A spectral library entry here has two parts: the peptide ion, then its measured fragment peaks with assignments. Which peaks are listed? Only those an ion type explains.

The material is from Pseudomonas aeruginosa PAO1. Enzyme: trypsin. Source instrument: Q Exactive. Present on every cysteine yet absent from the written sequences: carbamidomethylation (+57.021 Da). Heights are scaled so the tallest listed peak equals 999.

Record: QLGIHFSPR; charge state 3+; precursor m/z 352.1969
84.0450 265 Imm-Q-NH3
86.0968 925 Imm-L/I
110.0714 999 Imm-H
120.0806 434 Imm-F
158.0924 59 y1-NH3
175.1192 450 y1
255.1472 78 y2-NH3
266.1556 66 b5-H2O^2+
272.1728 119 y2
281.1611 61 b3-H2O
308.1698 63 internal-GIH
322.1691 803 y5^2+
346.1947 211 parent-H2O^3+
359.2036 311 y3
394.2436 263 b4-H2O
407.2220 363 y7^2+
506.2727 622 y4
643.3319 214 y5
Confidence in the match: almost certain

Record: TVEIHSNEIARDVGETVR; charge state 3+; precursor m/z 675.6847
173.1282 926 a2
175.1185 278 y1
201.1234 385 b2
330.1642 324 b3
565.9632 137 y15^3+
608.9779 162 y16^3+
642.0022 119 y17^3+
660.3701 126 y6
679.8509 60 y12^2+
723.3690 579 y13^2+
775.3960 236 y7
791.8994 999 y14^2+
848.4437 335 y15^2+
912.9612 677 y16^2+
1094.5475 154 b10
Confidence in the match: almost certain

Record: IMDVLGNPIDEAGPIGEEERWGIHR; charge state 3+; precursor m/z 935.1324
215.1007 20 internal-DV
217.1364 233 a2
245.1314 125 b2
247.0745 64 internal-MD
285.1538 19 internal-LGN
328.1864 61 internal-DVL
346.1422 163 internal-MDV
360.1570 448 b3
431.2319 181 a4
459.2252 226 b4
544.3161 28 a5
572.3113 26 b5
668.3519 25 y5
726.3499 45 b7-NH3
743.3770 22 b7
768.3849 113 y13^2+
803.9002 127 y14^2+
824.4619 24 y6
859.4304 58 y15-H2O^2+
859.9212 27 y15-NH3^2+
868.4272 360 y15^2+
925.9355 159 y16^2+
953.5093 25 b9
982.4829 65 y17^2+
1021.9992 59 y18-H2O^2+
1031.0103 999 y18^2+
1079.5199 57 y19-NH3^2+
1088.0267 229 y19^2+
1108.0310 24 y20-NH3^2+
1116.5414 881 y20^2+
1164.5657 47 y21-NH3^2+
1173.0853 434 y21^2+
1222.6261 69 y22^2+
1280.1367 230 y23^2+
1345.6375 22 y24^2+
Confidence in the match: almost certain

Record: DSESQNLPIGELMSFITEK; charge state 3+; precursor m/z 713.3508
175.0713 119 a2
314.0950 105 b3-H2O
377.2018 376 y3
397.2073 144 internal-PIGE
510.2885 117 internal-PIGEL
637.3539 350 y5
661.2387 107 b6
724.3836 999 y6
756.3130 115 b7-H2O
774.3312 667 b7
855.4244 830 y7
968.5040 319 y8
1154.5756 740 y10
1267.6578 138 y11
1364.7003 154 y12
Confidence in the match: almost certain

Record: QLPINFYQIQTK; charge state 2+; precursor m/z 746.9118
120.0810 44 Imm-F
129.1026 96 y1-H2O
136.0756 54 Imm-Y
147.1128 77 y1
183.1491 617 internal-LP-CO
211.1437 201 internal-LP
214.1548 999 a2
224.1390 256 b2-H2O
225.1232 65 b2-NH3
242.1498 287 b2
248.1599 131 y2
292.1283 47 internal-YQ
322.1754 86 b3-NH3
325.1866 320 internal-PIN
339.2021 64 b3
358.2074 71 y3-H2O
359.1921 99 y3-NH3
376.2188 132 y3
439.1972 45 internal-FYQ
472.2530 102 internal-PINF
489.3027 189 y4
553.2393 60 internal-NFYQ
600.3404 54 y5-NH3
617.3621 195 y5
617.8260 109 y10-NH3^2+
626.3394 360 y10^2+
635.3172 61 internal-PINFY
696.3710 92 b6-NH3
737.9062 128 parent-H2O^2+
763.3817 153 internal-PINFYQ
780.4268 288 y6
859.4331 45 b7-NH3
876.4606 110 b7
927.4918 246 y7
986.5082 49 b8-H2O
1004.5156 51 b8
1024.5078 90 y8-NH3
1041.5359 641 y8
1154.6167 148 y9
1233.6575 46 y10-H2O
1234.6566 87 y10-NH3
1251.6737 917 y10
Confidence in the match: almost certain